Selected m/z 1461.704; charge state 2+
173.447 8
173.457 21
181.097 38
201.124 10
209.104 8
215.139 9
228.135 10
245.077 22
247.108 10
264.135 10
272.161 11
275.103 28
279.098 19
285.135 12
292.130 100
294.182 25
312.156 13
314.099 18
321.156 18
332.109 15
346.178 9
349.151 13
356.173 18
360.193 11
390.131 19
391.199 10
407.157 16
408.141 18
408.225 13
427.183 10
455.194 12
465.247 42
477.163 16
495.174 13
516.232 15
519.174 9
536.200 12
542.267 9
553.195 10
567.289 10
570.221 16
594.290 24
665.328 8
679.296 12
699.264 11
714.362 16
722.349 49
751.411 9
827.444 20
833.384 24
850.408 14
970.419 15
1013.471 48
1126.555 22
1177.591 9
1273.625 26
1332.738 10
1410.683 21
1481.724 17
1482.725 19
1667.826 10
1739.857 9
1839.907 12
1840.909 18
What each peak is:
b2	292.130
y7	722.349
y9	1013.471
y4	465.247
b2-NH3	275.103
y11	1273.625
y2	294.182
y8-NH3	833.384
y5	594.290
y10	1126.555
internal-DE	245.077
y12	1410.683
internal-YD	279.098
internal-YDE-H2O	390.131
y13+i	1482.725
internal-YDE	408.141
y17+i	1840.909
internal-AHF	356.173
internal-DES-H2O	314.099
y13	1481.724
b4	570.221
internal-QYD	407.157
b8	970.419
internal-DES	332.109
y8	850.408
internal-YQG	349.151
y3	408.225
internal-YDES	495.174
y17	1839.907
internal-HF	285.135
b3	455.194
internal-QYDE	536.200
b5	699.264
internal-SLA	272.161
y15	1667.826
b4-NH3	553.195
y3-NH3	391.199
a2	264.135
internal-SL	201.124
internal-IT	215.139
internal-AH	209.104
y6	665.328
First choice: YQYDESLAITASVAHFIYQGAEGNFK
Probability correct: 0.99
Mods: none | Elemental formula: C134H192N32O42 | Bonds covered: 19 of 25 | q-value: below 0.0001 | Source protein: Outer membrane protein transport protein, Ompp1/FadL/TodX family (HMPREF0397_0080, D5RA45) | Position in protein: 432-457 | Organism: Fusobacterium nucleatum | Observed mass: 2921.393 Da | Stretches of unproven order: Y1-Q2, S6-A8, T10-A11, S12-V13, F25-K26

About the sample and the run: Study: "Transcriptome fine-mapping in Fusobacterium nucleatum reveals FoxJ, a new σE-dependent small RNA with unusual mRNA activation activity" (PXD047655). The sample analysed here came from Fusobacterium nucleatum subsp. nucleatum ATCC 23726. Sample details: strain: ATCC 23726; material: cells; genome: NZ_CP028109.1. Digest: trypsin. Acquired on Orbitrap Fusion with HCD.